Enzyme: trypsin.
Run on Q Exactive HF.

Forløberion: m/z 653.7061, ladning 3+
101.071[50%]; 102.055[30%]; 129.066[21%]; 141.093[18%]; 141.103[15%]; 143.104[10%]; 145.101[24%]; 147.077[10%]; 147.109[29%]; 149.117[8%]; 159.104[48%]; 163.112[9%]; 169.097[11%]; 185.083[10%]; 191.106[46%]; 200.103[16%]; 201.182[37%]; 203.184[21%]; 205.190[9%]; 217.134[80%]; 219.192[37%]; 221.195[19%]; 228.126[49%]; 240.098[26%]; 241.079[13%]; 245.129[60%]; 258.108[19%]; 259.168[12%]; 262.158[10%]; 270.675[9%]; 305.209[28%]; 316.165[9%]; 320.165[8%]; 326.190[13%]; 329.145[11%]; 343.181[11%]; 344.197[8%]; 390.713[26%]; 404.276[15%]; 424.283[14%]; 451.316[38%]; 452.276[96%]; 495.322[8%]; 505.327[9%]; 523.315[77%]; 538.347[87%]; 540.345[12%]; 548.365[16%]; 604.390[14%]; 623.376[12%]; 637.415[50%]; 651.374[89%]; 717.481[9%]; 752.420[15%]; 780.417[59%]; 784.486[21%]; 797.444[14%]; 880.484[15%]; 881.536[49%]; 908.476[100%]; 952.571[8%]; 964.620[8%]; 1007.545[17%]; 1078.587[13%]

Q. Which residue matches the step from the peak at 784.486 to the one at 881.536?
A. For a gap of 97.050, the match is proline (P), with residue mass 97.053.

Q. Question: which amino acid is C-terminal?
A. K, lysine.

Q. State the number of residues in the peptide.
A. The peptide is 12 residues long.

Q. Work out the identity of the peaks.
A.
- 451.316: y1 +K(itraq8)
- 538.347: y2 +S
- 637.415: y3 +V
- 784.486: y4 +F
- 881.536: y5 +P
- 952.571: y6 +A
- 452.276: b1 +(itraq8)-F
- 523.315: b2 +A
- 651.374: b3 +Q
- 780.417: b4 +E
- 908.476: b5 +Q
- 1007.545: b6 +V
- 1078.587: b7 +A
- 424.283: a1
- 495.322: a2
- 623.376: a3
- 752.420: a4
- 880.484: a5
- 141.103: AP-CO internal
- 169.097: AP internal
- 200.103: AQ internal
- 217.134: PF-CO internal
- 240.098: QE-H2O internal
- 245.129: PF internal
- 258.108: QE internal
- 316.165: APF internal
- 329.145: AQE internal
- 344.197: PFV internal
- 101.071: imm. Q
- 102.055: imm. E
- 305.209: intact tag

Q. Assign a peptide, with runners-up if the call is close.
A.
  (itraq8)-FAQEQVAPFVSK(itraq8) - high, 99%

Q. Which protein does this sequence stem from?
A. Short/branched chain specific acyl-CoA dehydrogenase, mitochondrial (ACADSB, A0A452FYY0), residues 73 to 84; number of other genes with the same peptide: 3.